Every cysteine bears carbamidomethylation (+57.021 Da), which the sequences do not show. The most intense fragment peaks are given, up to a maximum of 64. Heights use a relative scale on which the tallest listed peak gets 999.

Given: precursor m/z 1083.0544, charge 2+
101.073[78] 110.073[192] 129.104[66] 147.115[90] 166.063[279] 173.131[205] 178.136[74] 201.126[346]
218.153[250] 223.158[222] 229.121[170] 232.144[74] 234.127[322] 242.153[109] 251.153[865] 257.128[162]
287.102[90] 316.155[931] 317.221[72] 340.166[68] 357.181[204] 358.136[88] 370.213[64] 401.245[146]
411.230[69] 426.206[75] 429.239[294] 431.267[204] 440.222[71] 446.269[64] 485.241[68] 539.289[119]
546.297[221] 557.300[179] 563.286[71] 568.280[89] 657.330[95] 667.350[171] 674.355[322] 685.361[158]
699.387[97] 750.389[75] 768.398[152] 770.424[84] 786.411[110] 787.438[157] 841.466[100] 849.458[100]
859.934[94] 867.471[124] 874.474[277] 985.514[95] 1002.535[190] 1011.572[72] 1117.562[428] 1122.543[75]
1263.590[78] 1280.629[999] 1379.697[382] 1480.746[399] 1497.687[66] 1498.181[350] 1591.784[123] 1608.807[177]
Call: SIDLQQTVYDQSIQDNVAK
Confidence: 0.99
Other possibilities: none
Elemental formula: C92H149N25O35
Calculated monoisotopic mass: 2164.0648 Da
Cleavages seen: 17 of 18
Species: Carnobacterium maltaromaticum
Stretches of unproven order: S1-I2
Ion assignments: imm Q (101.07), y1-H2O (129.10), y1 (147.12), a2 (173.13), b2 (201.13), y2 (218.15), internal-ID (229.12), internal-LQ (242.15), internal-QQ (257.13), b3 (316.16), y3 (317.22), internal-DLQ (357.18), internal-LQQ (370.21), a4 (401.25), b4-H2O (411.23), b4 (429.24), y4 (431.27), internal-DLQQ (485.24), b5-H2O (539.29), y5 (546.30), b5 (557.30), y6-NH3 (657.33), b6-H2O (667.35), y6 (674.36), b6 (685.36), b7-H2O (768.40), b7 (786.41), y7 (787.44), y15-H2O²⁺ (859.93), b8-H2O (867.47), y8 (874.47), y9-NH3 (985.51), y9 (1002.54), y10 (1117.56), y11 (1280.63), y12 (1379.70), y13 (1480.75), y14-NH3 (1591.78), y14 (1608.81)
Further peaks fit a co-eluting peptide: LHPDESYGGFCPYHGNCLEGIAAGPAIEGR (3+, m/z 1082.17): y2 (232.14), b2 (251.15), y7 (699.39), y8 (770.42), y9 (841.47), y11 (1011.57)

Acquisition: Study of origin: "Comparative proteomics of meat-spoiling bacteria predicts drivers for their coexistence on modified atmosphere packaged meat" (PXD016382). Sample conditions: material: bacterial cells; medium: meat simulation medium; time: exponential growth phase. Protein digestion was performed with trypsin. Instrument and fragmentation method: Q Exactive HF-X, HCD.